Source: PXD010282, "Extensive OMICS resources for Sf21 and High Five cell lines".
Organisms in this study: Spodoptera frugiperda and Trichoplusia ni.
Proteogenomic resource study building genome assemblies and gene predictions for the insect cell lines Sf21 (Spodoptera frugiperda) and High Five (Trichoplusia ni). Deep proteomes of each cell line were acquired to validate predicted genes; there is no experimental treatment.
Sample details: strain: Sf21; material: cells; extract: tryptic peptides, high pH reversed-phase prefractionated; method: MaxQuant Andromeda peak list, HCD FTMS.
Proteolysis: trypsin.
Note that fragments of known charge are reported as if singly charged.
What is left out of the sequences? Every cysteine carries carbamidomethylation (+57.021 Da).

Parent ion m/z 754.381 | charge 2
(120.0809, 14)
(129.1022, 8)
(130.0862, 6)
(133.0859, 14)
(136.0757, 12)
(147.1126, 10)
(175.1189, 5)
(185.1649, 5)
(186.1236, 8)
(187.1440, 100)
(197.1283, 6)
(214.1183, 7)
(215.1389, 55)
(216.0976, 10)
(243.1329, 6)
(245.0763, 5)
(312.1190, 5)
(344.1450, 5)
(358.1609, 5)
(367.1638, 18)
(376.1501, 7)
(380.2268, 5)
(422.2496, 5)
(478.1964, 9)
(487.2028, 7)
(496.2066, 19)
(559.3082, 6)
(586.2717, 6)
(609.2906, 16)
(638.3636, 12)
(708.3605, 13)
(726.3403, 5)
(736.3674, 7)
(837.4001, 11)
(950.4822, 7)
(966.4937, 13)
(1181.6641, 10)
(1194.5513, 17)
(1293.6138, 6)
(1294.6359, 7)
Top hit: TLVDELEVIEGM[Dioxidation]K (strong, 90%)
PTMs: dioxidation on M12
Elemental formula: C64H110N14O25S
Intensity explained: 67%
Cleavages seen: 9 of 12
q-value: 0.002
Species: Spodoptera frugiperda
Observed mass: 1506.747 Da
Order not fixed by the main ion series: T1-L2, D4-E5, G11-M12
Ions assigned: 129.1022 y1-H2O, 130.0862 y1-NH3, 147.1126 y1, 187.1440 a2, 197.1283 b2-H2O, 215.1389 b2, 243.1329 internal EL, 245.0763 internal DE, 344.1450 internal VDE, 358.1609 internal DEL, 367.1638 y3, 478.1964 y4-H2O, 487.2028 internal DELE, 496.2066 y4, 609.2906 y5, 708.3605 y6, 837.4001 y7, 950.4822 y8, 1194.5513 y10, 1293.6138 y11